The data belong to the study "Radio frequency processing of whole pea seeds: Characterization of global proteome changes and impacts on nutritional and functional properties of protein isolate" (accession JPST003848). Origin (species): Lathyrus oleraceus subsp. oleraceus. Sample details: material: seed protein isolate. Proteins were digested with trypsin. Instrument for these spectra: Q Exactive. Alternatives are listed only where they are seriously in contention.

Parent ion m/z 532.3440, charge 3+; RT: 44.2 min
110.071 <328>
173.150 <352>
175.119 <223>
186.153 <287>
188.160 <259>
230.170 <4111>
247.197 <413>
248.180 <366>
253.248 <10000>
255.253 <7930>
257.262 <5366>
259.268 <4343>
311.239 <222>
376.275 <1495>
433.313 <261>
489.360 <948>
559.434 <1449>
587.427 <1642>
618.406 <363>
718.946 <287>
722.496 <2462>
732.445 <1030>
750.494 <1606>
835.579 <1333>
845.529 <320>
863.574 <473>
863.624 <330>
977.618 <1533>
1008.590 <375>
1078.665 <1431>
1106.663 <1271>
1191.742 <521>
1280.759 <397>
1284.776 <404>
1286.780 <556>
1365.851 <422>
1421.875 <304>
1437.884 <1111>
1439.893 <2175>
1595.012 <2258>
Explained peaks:
cleaved tag	230.170
y1	376.275
y2	489.360
a1	559.434
b1	587.427
y3	618.406
a2	722.496
y4	732.445
b2	750.494
a3	835.579
y5	845.529
b3	863.574
b4	977.618
y6	1008.590
a5	1078.665
b5	1106.663
p	1595.012
Proposed peptides:
- (+229.16)-K(+229.16)YINELK(+229.16) (0.99)
Elemental formula: C66[13C]12H130N13[15N]3O18
Calculated monoisotopic mass: 1594.0063 Da
Precursor mass error: +2.4 ppm
Explained intensity: 40%
Cleavages seen: 6 of 6
Source protein: Heat shock 70 kDa protein 17 (KIW84_053146, A0A9D4WS67)
Protein's organism: Pisum sativum